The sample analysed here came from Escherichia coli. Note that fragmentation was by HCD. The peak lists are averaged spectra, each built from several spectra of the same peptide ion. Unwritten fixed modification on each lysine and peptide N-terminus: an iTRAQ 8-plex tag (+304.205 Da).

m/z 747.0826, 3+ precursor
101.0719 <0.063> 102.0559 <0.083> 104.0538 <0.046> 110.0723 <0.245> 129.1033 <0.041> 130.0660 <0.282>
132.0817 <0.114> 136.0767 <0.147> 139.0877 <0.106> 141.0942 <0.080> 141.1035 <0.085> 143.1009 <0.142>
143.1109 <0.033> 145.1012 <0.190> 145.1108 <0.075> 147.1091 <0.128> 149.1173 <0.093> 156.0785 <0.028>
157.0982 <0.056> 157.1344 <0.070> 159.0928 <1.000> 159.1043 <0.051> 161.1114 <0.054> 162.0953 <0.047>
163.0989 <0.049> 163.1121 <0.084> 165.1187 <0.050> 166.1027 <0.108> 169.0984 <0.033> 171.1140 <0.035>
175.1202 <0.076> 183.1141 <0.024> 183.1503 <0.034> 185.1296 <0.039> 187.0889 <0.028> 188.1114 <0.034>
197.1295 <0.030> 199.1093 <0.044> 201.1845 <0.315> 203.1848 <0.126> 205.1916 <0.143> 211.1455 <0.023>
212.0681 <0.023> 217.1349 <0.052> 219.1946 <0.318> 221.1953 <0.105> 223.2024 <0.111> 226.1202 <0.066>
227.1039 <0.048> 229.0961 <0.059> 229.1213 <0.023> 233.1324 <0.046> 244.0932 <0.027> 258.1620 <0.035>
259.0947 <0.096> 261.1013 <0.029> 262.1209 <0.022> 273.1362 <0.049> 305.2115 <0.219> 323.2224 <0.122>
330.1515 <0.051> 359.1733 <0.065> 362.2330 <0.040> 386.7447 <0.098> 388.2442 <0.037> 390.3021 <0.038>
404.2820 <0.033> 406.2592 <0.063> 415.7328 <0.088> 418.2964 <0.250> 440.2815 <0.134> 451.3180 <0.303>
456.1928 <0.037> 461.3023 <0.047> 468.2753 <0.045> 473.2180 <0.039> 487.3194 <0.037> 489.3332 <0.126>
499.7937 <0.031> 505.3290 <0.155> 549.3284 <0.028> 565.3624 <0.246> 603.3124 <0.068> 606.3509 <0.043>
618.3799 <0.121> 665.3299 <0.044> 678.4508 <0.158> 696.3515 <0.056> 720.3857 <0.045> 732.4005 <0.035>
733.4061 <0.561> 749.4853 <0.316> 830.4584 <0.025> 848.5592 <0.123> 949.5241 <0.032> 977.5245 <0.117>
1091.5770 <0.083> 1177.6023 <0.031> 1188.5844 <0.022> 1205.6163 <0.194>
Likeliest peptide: LAEDPFNNWVALNK
Reliability: 99%
Modifications: only the fixed ones; Theoretical neutral mass: 2238.2258 Da; Share of listed intensity explained: 41%; Backbone bonds with an ion: 13 of 13; Protein match: Small ribosomal subunit protein bS1 (rpsA, P0AG67); Location: 436-449; Organism: Escherichia coli
Peak annotations:
y1: 451.3180
y2: 565.3624
y3: 678.4508
y4: 749.4853
y5: 848.5592
b1: 418.2964
b2: 489.3332
b3: 618.3799
b4: 733.4061
b5: 830.4584
b6: 977.5245
b7: 1091.5770
b8: 1205.6163
b8-NH3: 1188.5844
a1: 390.3021
a6: 949.5241
PFN internal: 359.1733
PFNN internal: 473.2180
imm(E): 102.0559
imm(W): 159.0928
tag ion: 305.2115